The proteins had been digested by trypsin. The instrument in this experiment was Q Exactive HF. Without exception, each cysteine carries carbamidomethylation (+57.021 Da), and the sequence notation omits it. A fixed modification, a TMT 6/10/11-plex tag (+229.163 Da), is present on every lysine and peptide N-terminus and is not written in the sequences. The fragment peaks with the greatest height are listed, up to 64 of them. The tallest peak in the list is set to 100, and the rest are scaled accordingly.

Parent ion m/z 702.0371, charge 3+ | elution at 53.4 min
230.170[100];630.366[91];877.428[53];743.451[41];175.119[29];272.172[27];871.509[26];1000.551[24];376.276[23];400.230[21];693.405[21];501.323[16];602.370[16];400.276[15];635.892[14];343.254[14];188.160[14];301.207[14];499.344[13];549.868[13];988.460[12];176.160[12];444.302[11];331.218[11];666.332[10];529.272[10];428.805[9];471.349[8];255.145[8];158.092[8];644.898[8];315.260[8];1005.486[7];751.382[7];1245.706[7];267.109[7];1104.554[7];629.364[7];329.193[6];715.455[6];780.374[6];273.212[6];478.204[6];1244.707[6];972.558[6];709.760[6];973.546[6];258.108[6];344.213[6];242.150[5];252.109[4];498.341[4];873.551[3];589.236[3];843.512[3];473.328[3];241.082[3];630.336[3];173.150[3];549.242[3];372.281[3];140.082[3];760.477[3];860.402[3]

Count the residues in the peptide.
The peptide has 17 residues.

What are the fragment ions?
y(1) 175.119 | y(2) 272.172 | y(3) 329.193 | y(4) 400.230 | y(5) 529.272 | y(6) 666.332 | y(7) 780.374 | y(8) 877.428 | y(9) 1005.486 | y(10) 1104.554 | b(1) 343.254 | b(2) 444.302 | b(3) 501.323 | b(4) 630.366 | b(5) 743.451 | b(6) 871.509 | b(7) 1000.551 | y(1)-NH3 158.092 | y(2)-NH3 255.145 | y(8)-NH3 860.402 | y(9)-NH3 988.460 | a(1) 315.260 | a(3) 473.328 | a(4) 602.370 | a(5) 715.455 | a(6) 843.512 | a(7) 972.558 | int. LQ 242.150 | int. NH 252.109 | int. QE 258.108 | int. HE 267.109 | int. PNHE 478.204 | int. PNHEA 549.242 | cleaved tag 230.170

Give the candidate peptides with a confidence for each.
LTGELQEVQPNHEAGPR 0.99